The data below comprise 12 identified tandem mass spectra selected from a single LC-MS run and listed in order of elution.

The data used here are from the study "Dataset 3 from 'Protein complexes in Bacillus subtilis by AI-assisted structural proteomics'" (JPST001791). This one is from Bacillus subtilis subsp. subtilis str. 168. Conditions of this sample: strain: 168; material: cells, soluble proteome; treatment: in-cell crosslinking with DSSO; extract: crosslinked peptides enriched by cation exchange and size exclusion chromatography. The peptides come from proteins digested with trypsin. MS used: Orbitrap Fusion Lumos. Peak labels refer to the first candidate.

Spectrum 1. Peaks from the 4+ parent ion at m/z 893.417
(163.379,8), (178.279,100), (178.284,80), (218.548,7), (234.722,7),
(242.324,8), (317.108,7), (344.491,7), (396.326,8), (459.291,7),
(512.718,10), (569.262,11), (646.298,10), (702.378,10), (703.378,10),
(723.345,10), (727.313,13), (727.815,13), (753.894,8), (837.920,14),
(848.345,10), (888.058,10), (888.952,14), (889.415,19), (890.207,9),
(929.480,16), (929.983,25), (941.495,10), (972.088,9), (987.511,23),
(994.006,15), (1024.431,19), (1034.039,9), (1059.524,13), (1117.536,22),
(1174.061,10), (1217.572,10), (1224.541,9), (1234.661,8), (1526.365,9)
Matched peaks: y4 at 459.291, y6 +NE at 702.378, y9 +GDL at 987.511, y17^2 at 929.480, y18^2 +E at 994.006, y19^2 +M at 1059.524, y21^2 +ND at 1174.061, y22^2 +S at 1217.572, b7 at 723.345, b10 +EGD at 1024.431, b10^2 at 512.718, b11^2 +L at 569.262, b12 +S at 1224.541, b14^2 +ND at 727.313, b16-18^2 at 848.345, internal-SND at 317.108, b14^2 M+1 at 727.815, y17^2 M+1 at 929.983
Call: ESANHIAEGDLSNDMEALNSKDELGDLNEALQK, 90%
Calculated mass: 3569.6428 Da
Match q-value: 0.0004
Species: Bacillus subtilis
Observed mass: 3569.639 Da

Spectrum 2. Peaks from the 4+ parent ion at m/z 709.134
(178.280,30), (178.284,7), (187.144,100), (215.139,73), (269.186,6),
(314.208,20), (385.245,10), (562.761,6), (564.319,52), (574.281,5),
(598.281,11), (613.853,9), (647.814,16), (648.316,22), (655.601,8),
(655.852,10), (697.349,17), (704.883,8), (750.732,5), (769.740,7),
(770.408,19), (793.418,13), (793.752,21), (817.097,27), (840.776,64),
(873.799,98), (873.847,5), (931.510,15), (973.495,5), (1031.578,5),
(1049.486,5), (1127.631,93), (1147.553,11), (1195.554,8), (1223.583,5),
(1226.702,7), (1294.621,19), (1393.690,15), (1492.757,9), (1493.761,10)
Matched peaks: y8 at 931.510, y10 +PV at 1127.631, y10^2 at 564.319, y11 +V at 1226.702, y11^2 at 613.853, y19^3 at 750.732, y20^3 +G at 769.740, y21^3 +A at 793.418, y22^3 +A at 817.097, y23^3 +A at 840.776, y24^3 +V at 873.799, y24^4 at 655.601, b2 +TL at 215.139, b3 +V at 314.208, b4 +A at 385.245, a2 at 187.144, precursor-17^4 at 704.883, y24^4 M+1 at 655.852, y21^3 M+1 at 793.752
Call: TLVAAAGTNHYYVFVVPVAEELDVKK, 90%
Calculated mass: 2832.5062 Da
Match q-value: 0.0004
Species: Bacillus subtilis
Observed mass: 2832.507 Da

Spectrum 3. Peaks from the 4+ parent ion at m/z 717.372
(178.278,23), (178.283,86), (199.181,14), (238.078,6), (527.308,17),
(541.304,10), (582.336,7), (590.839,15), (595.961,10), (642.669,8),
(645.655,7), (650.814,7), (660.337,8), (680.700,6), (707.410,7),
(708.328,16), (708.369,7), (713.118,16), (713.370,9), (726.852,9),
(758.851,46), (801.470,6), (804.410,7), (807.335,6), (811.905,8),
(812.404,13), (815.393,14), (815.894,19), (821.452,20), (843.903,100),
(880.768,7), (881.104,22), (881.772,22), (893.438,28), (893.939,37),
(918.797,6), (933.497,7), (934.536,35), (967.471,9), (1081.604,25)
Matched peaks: y11^2 at 650.814, y12^2 +D at 708.328, y13^2 +T at 758.851, y14^2 +L at 815.393, y15^2 +G at 843.903, y16^2 +V at 893.438, y16^3 at 595.961, y23^3 at 880.768, b6 at 707.410, b7 +N at 821.452, b8 +I at 934.536, b9 +F at 1081.604, b9^2 at 541.304, b10^2 +V at 590.839, y13-64^2 at 726.852, y15-64^2 at 811.905, a2 at 199.181, precursor-17^4 at 713.118, precursor-17^4 M+1 at 713.370, y15-64^2 M+1 at 812.404, y14^2 M+1 at 815.894, y23^3 M+1 at 881.104, y16^2 M+1 at 893.939
Call: ILTEHLNIFVGLTDEAQHAEIM[Oxidation]VEK, 90%
Calculated mass: 2865.4582 Da
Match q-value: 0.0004
Species: Bacillus subtilis
Observed mass: 2865.459 Da

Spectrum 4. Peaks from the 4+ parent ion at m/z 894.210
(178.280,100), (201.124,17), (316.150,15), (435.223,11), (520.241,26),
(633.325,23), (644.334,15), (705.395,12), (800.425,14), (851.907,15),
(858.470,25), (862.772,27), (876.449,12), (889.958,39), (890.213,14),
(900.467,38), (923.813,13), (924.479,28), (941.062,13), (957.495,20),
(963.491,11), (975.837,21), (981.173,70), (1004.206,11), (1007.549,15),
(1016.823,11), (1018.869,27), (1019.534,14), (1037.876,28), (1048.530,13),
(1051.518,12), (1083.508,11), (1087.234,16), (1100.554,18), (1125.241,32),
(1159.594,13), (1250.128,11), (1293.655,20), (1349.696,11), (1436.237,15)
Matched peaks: y7 at 800.425, y8 +Y at 963.491, y9 +H at 1100.554, y19^2 at 1048.530, y25^2 at 1349.696, y26^3 +A at 923.813, y27^3 +T at 957.495, y28^3 +A at 981.173, y29^3 +I at 1018.869, y30^3 +G at 1037.876, y32^3 +DF at 1125.241, b2 +VT at 201.124, b3 +D at 316.150, b5 +FG at 520.241, b6 +I at 633.325, b9 +ATA at 876.449, b18-18^2 at 900.467, precursor-17^4 at 889.958, precursor-17^4 M+1 at 890.213
Call: VTDFGIATALSSTTITHTNSVLGSVHYLSPEQAR, 90%
Calculated mass: 3572.8111 Da
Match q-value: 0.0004
Species: Bacillus subtilis
Observed mass: 3572.811 Da

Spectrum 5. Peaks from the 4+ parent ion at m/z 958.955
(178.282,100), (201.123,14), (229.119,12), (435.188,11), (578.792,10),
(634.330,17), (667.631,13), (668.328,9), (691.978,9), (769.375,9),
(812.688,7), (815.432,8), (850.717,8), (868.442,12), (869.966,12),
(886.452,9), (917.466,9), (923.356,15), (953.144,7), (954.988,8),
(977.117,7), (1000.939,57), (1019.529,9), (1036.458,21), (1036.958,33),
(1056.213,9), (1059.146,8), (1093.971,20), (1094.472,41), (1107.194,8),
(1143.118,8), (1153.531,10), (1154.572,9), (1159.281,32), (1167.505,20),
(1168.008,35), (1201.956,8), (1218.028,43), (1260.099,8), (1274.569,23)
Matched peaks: y9 at 923.356, y18^2 at 1000.939, y18^3 at 667.631, y19^2 +A at 1036.458, y20^2 +D at 1093.971, y21^2 +F at 1167.505, y22^2 +T at 1218.028, y23^2 +I at 1274.569, b2 +VE at 229.119, b9 at 886.452, b7-18 at 668.328, b8-18 at 769.375, b9-18 at 868.442, b12-18 at 1154.572, a2 at 201.123, internal-TFDA at 435.188, y19^2 M+1 at 1036.958, y20^2 M+1 at 1094.472, y21^2 M+1 at 1168.008
Call: VEEGTVATVGQTIITFDAPGYEDLQFKGSDESDDAK, 90%
Calculated mass: 3831.7851 Da
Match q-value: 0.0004
Species: Bacillus subtilis
Observed mass: 3831.791 Da

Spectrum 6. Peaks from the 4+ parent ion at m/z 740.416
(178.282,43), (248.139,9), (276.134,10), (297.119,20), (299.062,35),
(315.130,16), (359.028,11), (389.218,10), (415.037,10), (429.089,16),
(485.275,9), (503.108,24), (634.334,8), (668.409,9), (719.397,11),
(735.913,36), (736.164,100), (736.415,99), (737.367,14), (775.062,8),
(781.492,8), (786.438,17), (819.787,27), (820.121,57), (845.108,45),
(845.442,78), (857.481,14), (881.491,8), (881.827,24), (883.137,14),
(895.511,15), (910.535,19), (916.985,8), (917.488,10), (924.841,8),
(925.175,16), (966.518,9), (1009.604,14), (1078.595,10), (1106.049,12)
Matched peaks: y6 at 668.409, y7 +L at 781.492, y8 +E at 910.535, y9 +V at 1009.604, y22^2 at 1078.595, y22^3 at 719.397, y25^3 +TSL at 819.787, y26^3 +I at 857.481, b2 +QF at 276.134, b3 +L at 389.218, b4-17 at 485.275, b7-17 at 786.438, b19-18^2 at 916.985, b20-18^2 at 966.518, a2 at 248.139, precursor-18^4 at 735.913, precursor-17^4 at 736.164, precursor-17^4 M+1 at 736.415, y25^3 M+1 at 820.121, b19-18^2 M+1 at 917.488
Call: QFLITSLSASGGHIGPNLGVVELTVALHK, 90%
Calculated mass: 2957.6338 Da
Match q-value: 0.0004
Species: Bacillus subtilis
Observed mass: 2957.635 Da

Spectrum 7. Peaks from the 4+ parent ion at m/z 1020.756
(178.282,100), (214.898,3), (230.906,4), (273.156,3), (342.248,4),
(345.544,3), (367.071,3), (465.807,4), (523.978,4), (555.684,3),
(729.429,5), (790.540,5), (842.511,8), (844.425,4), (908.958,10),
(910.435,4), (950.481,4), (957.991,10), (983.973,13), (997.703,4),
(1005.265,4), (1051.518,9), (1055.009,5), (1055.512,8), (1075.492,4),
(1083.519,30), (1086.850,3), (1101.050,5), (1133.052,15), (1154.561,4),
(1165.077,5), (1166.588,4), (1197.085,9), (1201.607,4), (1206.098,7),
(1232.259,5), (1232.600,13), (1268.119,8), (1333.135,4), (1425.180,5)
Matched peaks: y14^2 at 910.435, y15^2 +F at 983.973, y17^2 +AA at 1055.009, y18^2 +G at 1083.519, y19^2 +V at 1133.052, y20^2 +Q at 1197.085, y21^2 +A at 1232.600, y22^2 +A at 1268.119, y25^2 +GQE at 1425.180, y32^3 at 1232.259, b3 +SGK at 273.156, b7 at 729.429, b8 +I at 842.511, b16^2 at 844.425, b18^2 +QV at 957.991, b23^2 at 1166.588, y18-64^2 at 1051.518, y19-64^2 at 1101.050, y20-64^2 at 1165.077, y17^2 M+1 at 1055.512
Call: SGKIPFVISC[+71.0371]QGQEAAQVGAAFALDREM[+15.9949]DYVLPYYR, 90%
Species: Bacillus subtilis
Observed mass: 4078.995 Da

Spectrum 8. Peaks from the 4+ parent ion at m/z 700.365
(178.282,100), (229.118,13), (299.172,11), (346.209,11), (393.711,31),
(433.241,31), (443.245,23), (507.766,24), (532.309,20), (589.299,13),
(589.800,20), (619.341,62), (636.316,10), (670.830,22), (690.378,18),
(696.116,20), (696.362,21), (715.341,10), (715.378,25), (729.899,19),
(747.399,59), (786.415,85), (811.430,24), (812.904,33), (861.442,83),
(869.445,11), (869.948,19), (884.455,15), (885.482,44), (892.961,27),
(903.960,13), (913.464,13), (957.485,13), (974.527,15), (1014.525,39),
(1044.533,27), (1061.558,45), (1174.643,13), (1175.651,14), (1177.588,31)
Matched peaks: y3 +QAK at 346.209, y4 +S at 433.241, y5 +V at 532.309, y6 +S at 619.341, y7 +A at 690.378, y8 +G at 747.399, y9 +N at 861.442, y10 +L at 974.527, y11 +S at 1061.558, y12 +I at 1174.643, y15^2 +VNA at 729.899, y16^2 +Y at 811.430, y17^2 +Y at 892.961, y18^2 +E at 957.485, b7 at 715.378, b8 +A at 786.415, b8^2 at 393.711, b9 +V at 885.482, b9^2 at 443.245, b10 +E at 1014.525, b10^2 at 507.766, b11 +Y at 1177.588, b11^2 at 589.299, b12^2 +Y at 670.830, b15^2 +VNA at 812.904, b16^2 +I at 869.445, y11-17 at 1044.533, y17-17^2 at 884.455, b17-18^2 at 903.960, internal-VE at 229.118, internal-NAI at 299.172, b16^2 M+1 at 869.948, y12 M+1 at 1175.651
Call: KPEAFAAAVEYYVNAISLNGASVSQAK, 99%
Calculated mass: 2797.4287 Da
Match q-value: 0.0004
Species: Bacillus subtilis
Observed mass: 2797.431 Da

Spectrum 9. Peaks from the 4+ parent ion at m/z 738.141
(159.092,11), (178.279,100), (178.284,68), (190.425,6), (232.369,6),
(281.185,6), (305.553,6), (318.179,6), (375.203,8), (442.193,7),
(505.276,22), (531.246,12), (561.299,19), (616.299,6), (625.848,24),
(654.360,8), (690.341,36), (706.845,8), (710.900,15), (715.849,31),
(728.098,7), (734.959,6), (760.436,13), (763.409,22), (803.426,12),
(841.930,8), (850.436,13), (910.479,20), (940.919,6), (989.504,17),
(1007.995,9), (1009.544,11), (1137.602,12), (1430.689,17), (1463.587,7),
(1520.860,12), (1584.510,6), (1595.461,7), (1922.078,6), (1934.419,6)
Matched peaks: y5 at 561.299, y6 +E at 690.341, y7 +L at 803.426, y8 +W at 989.504, y12 at 1430.689, y12^2 at 715.849, y15^2 +GLV at 850.436, b7 at 763.409, b8 +F at 910.479, b9 +V at 1009.544, b9^2 at 505.276, b10 +Q at 1137.602, b11^2 +I at 625.848, b12^2 +G at 654.360, b13^2 +L at 710.900, b14^2 +V at 760.436, y12-18^2 at 706.845, y15-17^2 at 841.930, internal-FVQ at 375.203, internal-PNTE at 442.193, imm W at 159.092
Call: HVELQGVFVQIGLVPNTEWLEGTVER, 90%
Calculated mass: 2948.5396 Da
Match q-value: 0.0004
Species: Bacillus subtilis
Observed mass: 2948.535 Da

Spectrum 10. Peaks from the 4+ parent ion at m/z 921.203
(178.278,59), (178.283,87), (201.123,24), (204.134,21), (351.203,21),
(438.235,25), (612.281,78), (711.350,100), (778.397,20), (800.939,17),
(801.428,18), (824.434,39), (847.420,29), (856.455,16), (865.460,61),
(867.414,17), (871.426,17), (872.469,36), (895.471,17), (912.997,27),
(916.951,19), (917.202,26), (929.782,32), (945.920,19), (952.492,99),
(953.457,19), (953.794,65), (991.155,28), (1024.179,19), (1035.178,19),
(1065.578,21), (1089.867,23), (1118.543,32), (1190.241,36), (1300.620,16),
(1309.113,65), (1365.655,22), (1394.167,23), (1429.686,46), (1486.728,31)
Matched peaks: y2 +GK at 204.134, y3 +F at 351.203, y4 +S at 438.235, y5 +C[+71.0371] at 612.281, y6 +V at 711.350, y7 +L at 824.434, y8 +A at 895.471, y9 +G at 952.492, y10 +I at 1065.578, y27^3 at 1035.178, y29^3 +SY at 1118.543, y31^3 +SQ at 1190.241, b2 +IS at 201.123, b22^2 at 1309.113, b23^2 +I at 1365.655, b24^2 +G at 1394.167, b24^3 at 929.782, b25^2 +A at 1429.686, b25^3 at 953.457, b26^3 +L at 991.155, b27^3 +V at 1024.179, precursor-17^4 at 916.951, precursor-17^4 M+1 at 917.202
Call: ISQSYVAYDDRDVLLFHQYSSEIGALVC[+71.0371]SFGK, 90%
Species: Bacillus subtilis
Observed mass: 3680.783 Da

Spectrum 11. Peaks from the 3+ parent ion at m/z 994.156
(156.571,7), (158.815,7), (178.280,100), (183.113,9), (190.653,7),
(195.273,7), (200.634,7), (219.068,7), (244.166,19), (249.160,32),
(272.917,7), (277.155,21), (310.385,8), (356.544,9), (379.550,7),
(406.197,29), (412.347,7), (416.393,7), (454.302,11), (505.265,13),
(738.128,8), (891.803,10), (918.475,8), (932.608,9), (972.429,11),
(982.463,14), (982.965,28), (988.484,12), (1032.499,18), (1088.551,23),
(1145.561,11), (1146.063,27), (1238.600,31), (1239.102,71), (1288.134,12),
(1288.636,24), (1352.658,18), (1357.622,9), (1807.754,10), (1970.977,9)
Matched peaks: y2 +PK at 244.166, y4 +PL at 454.302, y17^2 at 982.463, y20^2 +NLV at 1145.561, y21^2 +W at 1238.600, y22^2 +V at 1288.134, y23^2 +E at 1352.658, b2 +YL at 277.155, b3 +E at 406.197, b4 +V at 505.265, b7 +WNL at 918.475, a2 at 249.160, precursor-17^3 at 988.484, y17^2 M+1 at 982.965, y20^2 M+1 at 1146.063, y21^2 M+1 at 1239.102, y22^2 M+1 at 1288.636
Call: YLEVWNLVFSEFNHNPDGTYTPLPK, 90%
Calculated mass: 2979.4443 Da
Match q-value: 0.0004
Species: Bacillus subtilis
Observed mass: 2979.446 Da

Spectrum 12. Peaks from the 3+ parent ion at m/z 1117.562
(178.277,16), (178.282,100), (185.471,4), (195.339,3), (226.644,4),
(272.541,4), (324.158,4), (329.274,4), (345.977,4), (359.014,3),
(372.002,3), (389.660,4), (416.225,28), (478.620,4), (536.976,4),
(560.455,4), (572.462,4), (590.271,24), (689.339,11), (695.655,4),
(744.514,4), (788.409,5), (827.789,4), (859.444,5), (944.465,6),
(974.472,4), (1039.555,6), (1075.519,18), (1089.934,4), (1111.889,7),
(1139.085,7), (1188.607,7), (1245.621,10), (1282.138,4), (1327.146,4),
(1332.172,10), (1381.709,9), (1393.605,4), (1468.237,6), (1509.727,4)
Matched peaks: y4 at 416.225, y5 +C[+71.0371] at 590.271, y6 +V at 689.339, y7 +V at 788.409, y8 +A at 859.444, y9 +D at 974.472, y10 +T at 1075.519, y11 +I at 1188.607, y12 +G at 1245.621, b9 at 1039.555, b24^2 at 1282.138, b27^2 +VVC[+71.0371] at 1468.237, b17-18^2 at 944.465, precursor-17^3 at 1111.889
Call: TVNPITHYIGSFIDEFALSGITDAVVC[+71.0371]PGSR, 90%
Species: Bacillus subtilis
Observed mass: 3349.664 Da